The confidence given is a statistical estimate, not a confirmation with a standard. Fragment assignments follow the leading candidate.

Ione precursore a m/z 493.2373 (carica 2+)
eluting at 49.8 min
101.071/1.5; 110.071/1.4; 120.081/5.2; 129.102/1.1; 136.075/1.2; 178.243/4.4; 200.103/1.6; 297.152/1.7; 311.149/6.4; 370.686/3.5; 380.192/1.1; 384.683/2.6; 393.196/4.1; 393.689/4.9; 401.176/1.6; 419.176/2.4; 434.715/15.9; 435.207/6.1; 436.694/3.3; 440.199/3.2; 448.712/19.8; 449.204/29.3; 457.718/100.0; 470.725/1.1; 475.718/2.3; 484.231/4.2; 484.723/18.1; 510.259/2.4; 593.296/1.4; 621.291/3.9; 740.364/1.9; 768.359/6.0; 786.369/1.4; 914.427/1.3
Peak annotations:
621.291  b6
768.359  b7 +F
200.103  y2-H2O
593.296  a6
740.364  a7
484.231  precursor-H2O++
484.723  precursor-NH3++
101.071  imm Q
120.081  imm F
Putative IDs:
1. LGLGLEFQA with a calcium ion in place of two protons (+37.947 Da); the site is not settled (0.40)
Observed mass: 984.460 Da

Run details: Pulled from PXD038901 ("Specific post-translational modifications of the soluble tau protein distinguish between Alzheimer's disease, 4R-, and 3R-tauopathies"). The biological material was derived from Homo sapiens. Conditions of this sample: material: post mortem brain cortex. Digestion: trypsin. MS/MS on Orbitrap Fusion Lumos, fragmentation by HCD.